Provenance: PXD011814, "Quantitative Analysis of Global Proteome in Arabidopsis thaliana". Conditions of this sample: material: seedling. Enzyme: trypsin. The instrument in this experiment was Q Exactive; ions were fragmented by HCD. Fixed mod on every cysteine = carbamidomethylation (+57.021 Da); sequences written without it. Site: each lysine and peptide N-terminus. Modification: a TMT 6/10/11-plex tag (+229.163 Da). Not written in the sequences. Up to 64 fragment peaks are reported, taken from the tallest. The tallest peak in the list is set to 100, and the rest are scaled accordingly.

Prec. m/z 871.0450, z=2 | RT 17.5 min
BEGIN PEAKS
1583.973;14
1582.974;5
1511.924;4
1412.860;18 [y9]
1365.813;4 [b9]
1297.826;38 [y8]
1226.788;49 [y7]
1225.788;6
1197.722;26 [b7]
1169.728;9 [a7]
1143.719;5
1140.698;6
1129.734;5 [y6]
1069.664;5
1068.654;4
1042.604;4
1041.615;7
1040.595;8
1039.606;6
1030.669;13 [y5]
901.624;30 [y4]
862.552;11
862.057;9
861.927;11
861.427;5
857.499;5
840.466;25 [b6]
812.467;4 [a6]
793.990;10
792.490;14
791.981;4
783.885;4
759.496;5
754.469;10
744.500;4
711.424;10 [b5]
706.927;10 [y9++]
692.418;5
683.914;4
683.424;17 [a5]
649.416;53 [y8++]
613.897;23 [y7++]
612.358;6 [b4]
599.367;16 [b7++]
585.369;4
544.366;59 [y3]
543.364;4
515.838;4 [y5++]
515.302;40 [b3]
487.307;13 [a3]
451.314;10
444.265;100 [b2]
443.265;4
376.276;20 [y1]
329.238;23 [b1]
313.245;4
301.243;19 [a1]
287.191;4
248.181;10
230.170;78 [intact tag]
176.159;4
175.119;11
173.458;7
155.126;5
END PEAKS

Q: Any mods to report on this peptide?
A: No, none.

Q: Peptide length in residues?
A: Residues: 10.

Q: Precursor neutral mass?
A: 1740.075 Da, i.e. (m/z − 1.00728) × 2.

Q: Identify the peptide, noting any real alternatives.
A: VDAPVEKPAK
Confidence in the match: very strong, 99%

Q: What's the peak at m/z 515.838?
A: The peak at m/z 515.838 is y5++: the last 5 residues (EKPAK), charge 2+.

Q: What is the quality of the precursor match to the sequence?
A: The expected m/z is 871.0450, making the error 0.0 ppm.

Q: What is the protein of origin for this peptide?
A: Large ribosomal subunit protein eL6z (RPL6A, Q9FZ76), residues 54 to 63 (shared; other genes: 5).